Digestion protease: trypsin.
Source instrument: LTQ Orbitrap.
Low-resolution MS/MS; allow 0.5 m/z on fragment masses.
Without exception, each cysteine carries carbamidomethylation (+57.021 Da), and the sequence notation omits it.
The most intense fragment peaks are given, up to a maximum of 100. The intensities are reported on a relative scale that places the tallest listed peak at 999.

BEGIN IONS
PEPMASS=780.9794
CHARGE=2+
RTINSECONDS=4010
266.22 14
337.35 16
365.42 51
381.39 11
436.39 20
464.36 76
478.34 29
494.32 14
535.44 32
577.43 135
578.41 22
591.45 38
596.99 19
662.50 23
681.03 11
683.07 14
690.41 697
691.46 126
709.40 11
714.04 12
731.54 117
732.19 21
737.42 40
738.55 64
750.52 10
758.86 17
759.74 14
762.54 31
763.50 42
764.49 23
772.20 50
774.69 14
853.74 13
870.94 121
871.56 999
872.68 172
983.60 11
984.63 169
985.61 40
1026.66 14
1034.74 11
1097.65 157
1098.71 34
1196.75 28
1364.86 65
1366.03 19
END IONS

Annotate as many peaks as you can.
535.44 -> y5, 871.56 -> y9, 984.63 -> y10 +I, 1097.65 -> y11 +I, 1196.75 -> y12 +V, 1364.86 -> y14 +PA, 731.54 -> y15++ +P, 365.42 -> b4, 464.36 -> b5 +V, 577.43 -> b6 +I, 690.41 -> b7 +I, 1026.66 -> b11, 266.22 -> a3, 662.50 -> a7, 772.20 -> prec-H2O++, 578.41 -> b6 isotope, 691.46 -> b7 isotope, 872.68 -> y9 isotope, 985.61 -> y10 isotope, 1098.71 -> y11 isotope, 1366.03 -> y14 isotope

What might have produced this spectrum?
VPPAVIIPPAAPLSGR[+6.0201]
Chance of being right: 0.99

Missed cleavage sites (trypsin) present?
Missed cleavages: none.